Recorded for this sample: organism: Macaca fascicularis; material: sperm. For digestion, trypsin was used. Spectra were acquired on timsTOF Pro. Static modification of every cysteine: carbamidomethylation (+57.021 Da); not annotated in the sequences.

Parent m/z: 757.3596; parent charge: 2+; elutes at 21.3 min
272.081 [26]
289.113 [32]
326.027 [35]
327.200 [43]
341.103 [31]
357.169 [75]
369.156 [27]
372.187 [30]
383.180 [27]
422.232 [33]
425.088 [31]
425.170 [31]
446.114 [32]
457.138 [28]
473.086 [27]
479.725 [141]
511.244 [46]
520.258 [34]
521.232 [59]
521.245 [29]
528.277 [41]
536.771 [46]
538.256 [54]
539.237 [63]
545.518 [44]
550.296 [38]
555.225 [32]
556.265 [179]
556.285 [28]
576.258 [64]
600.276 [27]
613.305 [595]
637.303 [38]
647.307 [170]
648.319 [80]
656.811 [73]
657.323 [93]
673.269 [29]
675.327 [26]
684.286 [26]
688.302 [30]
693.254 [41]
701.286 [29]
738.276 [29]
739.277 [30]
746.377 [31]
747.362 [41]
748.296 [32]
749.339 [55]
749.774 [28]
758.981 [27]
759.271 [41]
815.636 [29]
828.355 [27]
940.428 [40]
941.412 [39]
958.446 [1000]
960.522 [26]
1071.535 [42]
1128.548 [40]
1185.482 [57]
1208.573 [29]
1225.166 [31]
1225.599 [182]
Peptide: NSSPGLPDVAESQGR [highly likely]
PTMs: none; Chemical formula: C61H100N20O25; Calculated monoisotopic mass: 1512.7168 Da; Precursor mass error: -8.1 ppm; Explained intensity: 64%; Bonds covered: 8 of 14; Order taken from the database: N1-S2, P7-D8, E11-R15
Fragment assignments: 576.258 = y5, 647.307 = y6, 746.377 = y7, 958.446 = y9, 479.725 = y9++, 1071.535 = y10, 1128.548 = y11, 1225.599 = y12, 613.305 = y12++, 656.811 = y13++, 289.113 = b3, 556.265 = b6, 940.428 = y9-H2O, 941.412 = y9-NH3, 1208.573 = y12-NH3, 648.319 = y13-NH3++, 272.081 = b3-NH3, 425.170 = b5-H2O, 538.256 = b6-H2O, 539.237 = b6-NH3